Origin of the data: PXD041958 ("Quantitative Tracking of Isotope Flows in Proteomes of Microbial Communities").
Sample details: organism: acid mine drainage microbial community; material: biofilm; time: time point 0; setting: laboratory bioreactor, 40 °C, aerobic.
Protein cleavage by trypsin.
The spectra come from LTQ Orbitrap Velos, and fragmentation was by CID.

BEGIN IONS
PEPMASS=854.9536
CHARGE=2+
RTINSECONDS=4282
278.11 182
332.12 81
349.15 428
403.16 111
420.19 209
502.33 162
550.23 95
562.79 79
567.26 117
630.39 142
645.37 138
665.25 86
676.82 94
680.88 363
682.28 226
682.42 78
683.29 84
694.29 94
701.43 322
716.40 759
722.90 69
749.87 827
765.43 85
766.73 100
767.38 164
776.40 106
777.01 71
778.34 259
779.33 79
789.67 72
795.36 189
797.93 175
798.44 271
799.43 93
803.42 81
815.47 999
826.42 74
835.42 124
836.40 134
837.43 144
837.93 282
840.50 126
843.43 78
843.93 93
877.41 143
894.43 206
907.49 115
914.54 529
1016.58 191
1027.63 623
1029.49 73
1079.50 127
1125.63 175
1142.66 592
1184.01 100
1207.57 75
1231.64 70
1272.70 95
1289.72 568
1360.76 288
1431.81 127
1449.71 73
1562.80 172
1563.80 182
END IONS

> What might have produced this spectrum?
- NYAAFDLVNAQNKLK 99%

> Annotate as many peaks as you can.
278.11  b2
332.12  b3-NH3
349.15  b3
403.16  b4-NH3
420.19  b4
502.33  y4
550.23  b5-NH3
567.26  b5
630.39  y5
645.37  y11 2+
665.25  b6-NH3
680.88  y12 2+
682.28  b6
701.43  y6
716.40  y13 2+
778.34  b7-NH3
795.36  b7
797.93  y14 2+
798.44  y7-NH3
815.47  y7
877.41  b8-NH3
894.43  b8
914.54  y8
1027.63  y9
1079.50  b10
1125.63  y10-NH3
1142.66  y10
1207.57  b11
1272.70  y11-NH3
1289.72  y11
1360.76  y12
1431.81  y13
1449.71  b13
1562.80  b14
1563.80  b14 isotope

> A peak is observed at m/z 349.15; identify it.
Ion b3 is the peak at m/z 349.15: the first 3 residues (NYA), charge 1+.

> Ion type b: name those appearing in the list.
b2, b3, b4, b5, b6, b7, b8, b10, b11, b13 and b14.